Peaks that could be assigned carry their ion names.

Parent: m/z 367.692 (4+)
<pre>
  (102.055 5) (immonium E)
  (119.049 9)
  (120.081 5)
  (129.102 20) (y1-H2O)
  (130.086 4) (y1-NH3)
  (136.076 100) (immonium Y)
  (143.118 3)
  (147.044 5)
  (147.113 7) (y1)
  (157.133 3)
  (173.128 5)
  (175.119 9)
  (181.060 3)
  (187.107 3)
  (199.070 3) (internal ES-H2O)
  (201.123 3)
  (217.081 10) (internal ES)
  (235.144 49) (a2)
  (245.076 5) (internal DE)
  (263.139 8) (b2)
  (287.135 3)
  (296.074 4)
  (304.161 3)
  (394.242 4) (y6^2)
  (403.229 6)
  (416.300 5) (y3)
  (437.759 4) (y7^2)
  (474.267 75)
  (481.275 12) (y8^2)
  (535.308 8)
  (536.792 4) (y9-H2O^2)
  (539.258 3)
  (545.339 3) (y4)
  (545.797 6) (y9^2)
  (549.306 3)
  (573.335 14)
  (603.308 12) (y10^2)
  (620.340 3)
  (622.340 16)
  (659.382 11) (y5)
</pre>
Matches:
- YVDESSKNELRK 99%
Mods: none | Formula: C62H102N18O23 | Calculated monoisotopic mass: 1466.7365 Da | Share of listed intensity explained: 59% | Bond coverage: 9 of 11 | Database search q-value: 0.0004 | Precursor neutral mass: 1466.739 Da

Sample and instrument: Metaproteomics of free-living bacterioplankton (0.2–3 µm) during a North Sea spring phytoplankton bloom, sampled at 7 am and 9 pm on three consecutive days to resolve semi-diurnal changes, plus single morning samples six days before and four days after to capture longer-term changes. Each filter was analysed in replicate by gel fractionation LC-MS/MS. Proteins were digested with trypsin. Instrument: Q Exactive (fragmentation by HCD).